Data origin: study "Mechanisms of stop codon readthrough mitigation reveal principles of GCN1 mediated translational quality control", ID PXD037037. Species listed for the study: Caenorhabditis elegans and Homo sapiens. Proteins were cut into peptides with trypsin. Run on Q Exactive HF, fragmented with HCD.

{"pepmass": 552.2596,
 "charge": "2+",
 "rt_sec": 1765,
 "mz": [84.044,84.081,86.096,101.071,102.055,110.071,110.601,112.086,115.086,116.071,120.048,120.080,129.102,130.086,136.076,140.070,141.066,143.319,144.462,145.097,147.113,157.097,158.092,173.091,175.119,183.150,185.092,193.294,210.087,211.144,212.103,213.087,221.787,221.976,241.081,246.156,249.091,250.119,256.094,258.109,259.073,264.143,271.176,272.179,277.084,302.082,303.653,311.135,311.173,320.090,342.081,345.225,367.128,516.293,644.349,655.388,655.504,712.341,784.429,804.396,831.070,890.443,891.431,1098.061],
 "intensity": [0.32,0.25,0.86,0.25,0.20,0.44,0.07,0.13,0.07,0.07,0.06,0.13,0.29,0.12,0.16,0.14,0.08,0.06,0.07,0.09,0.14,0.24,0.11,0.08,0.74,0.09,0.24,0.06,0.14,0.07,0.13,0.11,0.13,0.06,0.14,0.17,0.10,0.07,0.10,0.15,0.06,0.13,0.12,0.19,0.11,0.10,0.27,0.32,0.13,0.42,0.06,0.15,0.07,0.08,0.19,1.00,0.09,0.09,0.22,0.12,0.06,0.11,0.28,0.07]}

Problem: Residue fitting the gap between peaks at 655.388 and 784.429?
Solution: gap=129.041; residue=glutamate (E); residue mass=129.043

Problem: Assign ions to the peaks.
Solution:
655.388,y6
175.119,y1
320.090,b3
84.044,imm(E-H2O)
784.429,y7
102.055,imm(E)
246.156,y2
345.225,y3
311.173,int(PNV)
112.086,imm(R-NH3)
158.092,y1-NH3
256.094,b3-CH4SO
302.082,b3-H2O

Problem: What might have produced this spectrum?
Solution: DGM(+15.99)EPNVVAR (99%)

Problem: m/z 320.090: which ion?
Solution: Peak m/z 320.090 -> b3: the first 3 residues (DGM), charge 1+.

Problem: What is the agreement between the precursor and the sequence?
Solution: Taking 552.2611 as the calculated m/z, the error equals -2.8 ppm.